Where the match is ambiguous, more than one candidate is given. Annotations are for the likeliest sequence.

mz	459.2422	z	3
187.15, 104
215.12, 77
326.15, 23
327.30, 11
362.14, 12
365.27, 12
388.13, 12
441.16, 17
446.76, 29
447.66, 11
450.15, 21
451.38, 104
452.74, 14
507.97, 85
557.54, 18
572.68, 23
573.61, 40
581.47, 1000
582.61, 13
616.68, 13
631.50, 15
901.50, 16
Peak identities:
ion	m/z
y8	901.50
y8^2	451.38
y9^2	507.97
y10^2	581.47
b2	215.12
a2	187.15
Best candidate: TLFLGDNGFVHR (90%)
Precursor mass error: +0.2 ppm
Backbone bonds with an ion: 3 of 11
Stretches of unproven order: T1-L2, G5-R12

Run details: The study's record names Bathymodiolus thermophilus and Bathymodiolus azoricus. Sample details: material: gill tissue. The digesting enzyme was trypsin. Fragment m/z values are accurate only to about 0.5.